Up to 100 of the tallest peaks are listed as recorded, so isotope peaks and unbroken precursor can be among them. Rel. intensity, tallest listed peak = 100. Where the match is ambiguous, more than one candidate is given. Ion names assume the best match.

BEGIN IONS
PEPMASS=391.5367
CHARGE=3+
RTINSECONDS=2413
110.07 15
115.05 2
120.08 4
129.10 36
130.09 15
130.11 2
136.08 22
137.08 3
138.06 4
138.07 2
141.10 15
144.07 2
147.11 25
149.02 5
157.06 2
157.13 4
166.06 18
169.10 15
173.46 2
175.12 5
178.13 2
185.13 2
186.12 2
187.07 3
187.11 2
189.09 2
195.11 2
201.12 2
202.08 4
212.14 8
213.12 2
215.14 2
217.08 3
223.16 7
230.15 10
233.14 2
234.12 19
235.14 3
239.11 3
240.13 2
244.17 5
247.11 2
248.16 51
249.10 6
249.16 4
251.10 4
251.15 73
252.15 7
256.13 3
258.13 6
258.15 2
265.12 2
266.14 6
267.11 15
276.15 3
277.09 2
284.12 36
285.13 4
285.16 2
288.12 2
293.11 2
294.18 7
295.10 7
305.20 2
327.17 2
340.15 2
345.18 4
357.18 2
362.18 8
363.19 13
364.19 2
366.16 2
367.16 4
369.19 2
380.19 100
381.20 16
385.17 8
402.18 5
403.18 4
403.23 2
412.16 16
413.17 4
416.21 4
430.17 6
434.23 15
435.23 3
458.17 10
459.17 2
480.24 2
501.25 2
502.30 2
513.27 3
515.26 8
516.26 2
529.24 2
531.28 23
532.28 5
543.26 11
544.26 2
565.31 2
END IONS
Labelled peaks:
y1	147.11
y2	248.16
y3	363.19
y4	434.23
y5	531.28
y5++	266.14
b2	251.15
b3	380.19
b4	543.26
y1-H2O	129.10
y1-NH3	130.09
y2-H2O	230.15
y3-H2O	345.18
y4-H2O	416.21
y5-H2O	513.27
b2-H2O	233.14
b3-H2O	362.18
a2	223.16
a4	515.26
int PA-CO	141.10
int PA	169.10
int AD	187.07
int DT-CO	189.09
int DT	217.08
int HE-CO	239.11
int HE-H2O	249.10
int EY-CO	265.12
int HE	267.11
int PAD	284.12
int ADT	288.12
int EY	293.11
int PADT	385.17
int HEY-H2O	412.16
int HEY	430.17
int HEYV	529.24
imm. H	110.07
imm. Y	136.08
y1-H2O 13C	130.11
imm. Y 13C	137.08
y2 13C	249.16
b2 13C	252.15
int PAD 13C	285.13
y3 13C	364.19
b3 13C	381.20
int HEY-H2O 13C	413.17
y4 13C	435.23
a4 13C	516.26
y5 13C	532.28
b4 13C	544.26
Peptide: IHEYVPADTK 99%
Chemical formula: C53H81N13O17
Theoretical neutral mass: 1171.5873 Da
Precursor error: +0.8 ppm
Cleavages seen: 8 of 9
Protein: Adenylosuccinate synthetase (purA, P58793)
Residues: 351-360
Species: Fusobacterium nucleatum
Observed mass: 1171.588 Da

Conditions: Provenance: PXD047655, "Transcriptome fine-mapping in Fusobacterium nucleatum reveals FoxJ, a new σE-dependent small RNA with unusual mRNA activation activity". Organism(s): Fusobacterium nucleatum subsp. nucleatum ATCC 23726. Conditions of this sample: strain: ATCC 23726; material: cells; genome: NZ_CP028109.1. Proteolysis: trypsin. Precursors were fragmented using HCD; instrument: Orbitrap Fusion.